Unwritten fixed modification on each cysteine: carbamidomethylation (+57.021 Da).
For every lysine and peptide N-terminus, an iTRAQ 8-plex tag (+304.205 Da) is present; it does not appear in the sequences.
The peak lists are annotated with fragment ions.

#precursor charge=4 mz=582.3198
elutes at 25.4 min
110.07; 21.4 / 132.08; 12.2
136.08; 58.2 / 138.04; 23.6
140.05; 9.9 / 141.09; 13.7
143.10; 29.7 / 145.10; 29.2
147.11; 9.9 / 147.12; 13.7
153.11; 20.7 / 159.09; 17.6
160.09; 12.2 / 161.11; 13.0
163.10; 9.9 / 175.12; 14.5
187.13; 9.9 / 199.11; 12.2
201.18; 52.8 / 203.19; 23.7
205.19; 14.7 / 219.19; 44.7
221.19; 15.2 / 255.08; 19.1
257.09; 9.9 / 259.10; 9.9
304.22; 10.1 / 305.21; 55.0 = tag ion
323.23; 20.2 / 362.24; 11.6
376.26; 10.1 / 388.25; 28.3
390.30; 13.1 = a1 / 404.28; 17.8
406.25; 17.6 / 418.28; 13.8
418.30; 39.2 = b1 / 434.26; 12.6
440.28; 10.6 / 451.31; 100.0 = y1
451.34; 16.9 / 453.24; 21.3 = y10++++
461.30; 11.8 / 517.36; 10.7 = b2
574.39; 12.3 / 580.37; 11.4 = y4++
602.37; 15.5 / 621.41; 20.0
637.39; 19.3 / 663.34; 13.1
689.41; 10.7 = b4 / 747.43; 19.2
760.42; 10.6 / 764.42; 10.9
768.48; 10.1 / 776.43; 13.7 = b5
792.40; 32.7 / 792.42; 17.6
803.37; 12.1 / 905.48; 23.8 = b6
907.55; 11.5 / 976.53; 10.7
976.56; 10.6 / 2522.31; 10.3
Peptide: IVDGSEFDEFKK
Confidence: 99%
Close rivals: none in contention
Chemical formula: C85[13C]21H168N23[15N]3O31
Theoretical neutral mass: 2325.2984 Da
Mass error: -20.8 ppm
Bond coverage: 7 of 11
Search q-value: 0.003
Taxon: Arachis hypogaea
Precursor neutral mass: 2325.250 Da

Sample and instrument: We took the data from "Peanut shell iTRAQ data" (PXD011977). The sample was prepared from Arachis hypogaea. Sample conditions: run type: fraction series; material: shell; extract: high-pH reversed-phase peptide fraction; itraq channels: mixed treatment conditions. Enzyme used for proteolysis: trypsin. MS used: TripleTOF 5600.